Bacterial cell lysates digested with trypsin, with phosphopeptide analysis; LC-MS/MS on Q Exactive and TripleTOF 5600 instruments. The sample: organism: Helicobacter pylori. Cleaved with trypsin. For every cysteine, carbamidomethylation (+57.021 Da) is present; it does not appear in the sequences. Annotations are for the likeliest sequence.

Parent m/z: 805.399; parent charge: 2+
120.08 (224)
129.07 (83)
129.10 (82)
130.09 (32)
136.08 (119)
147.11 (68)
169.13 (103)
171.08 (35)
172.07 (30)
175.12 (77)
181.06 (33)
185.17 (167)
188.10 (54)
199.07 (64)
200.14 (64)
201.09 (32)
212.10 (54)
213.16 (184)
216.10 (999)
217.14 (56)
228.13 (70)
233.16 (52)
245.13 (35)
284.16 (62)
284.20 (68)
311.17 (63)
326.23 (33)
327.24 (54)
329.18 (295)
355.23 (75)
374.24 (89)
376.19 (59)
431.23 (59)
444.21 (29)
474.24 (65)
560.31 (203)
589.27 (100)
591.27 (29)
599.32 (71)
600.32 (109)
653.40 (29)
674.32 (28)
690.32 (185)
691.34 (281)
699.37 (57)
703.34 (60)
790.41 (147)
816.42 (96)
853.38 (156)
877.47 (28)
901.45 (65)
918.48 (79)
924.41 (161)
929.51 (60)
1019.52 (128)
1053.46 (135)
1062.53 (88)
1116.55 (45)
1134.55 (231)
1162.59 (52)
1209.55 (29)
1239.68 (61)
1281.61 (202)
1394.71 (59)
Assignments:
| m/z | ion |
|---|---|
| 147.11 | y1 +K |
| 374.24 | y3 +NL |
| 560.31 | y5 +GE |
| 691.34 | y6 +M |
| 790.41 | y7 +V |
| 918.48 | y8 +Q |
| 1019.52 | y9 +T |
| 1134.55 | y10 +D |
| 1281.61 | y11 +F |
| 1394.71 | y12 +L |
| 216.10 | b2 +TN |
| 329.18 | b3 +L |
| 591.27 | b5 +FD |
| 129.10 | y1-H2O |
| 130.09 | y1-NH3 |
| 199.07 | b2-NH3 |
| 311.17 | b3-H2O |
| 674.32 | b6-H2O |
| 901.45 | b8-H2O |
| 188.10 | a2 |
| 200.14 | internal NL-CO |
| 228.13 | internal NL |
| 376.19 | internal LFD |
| 444.21 | internal DTQV |
| 120.08 | imm. F |
Candidates:
#1 TNLFDTQVMGENLK - 0.99
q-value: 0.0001
Protein: Putative methylthiotransferase jhp_0270 (jhp_0270, Q9ZMF0)
Location: 13-26
Organism: Helicobacter pylori
Measured neutral mass: 1608.783 Da
Stretches of unproven order: T1-N2, G10-E11, N12-L13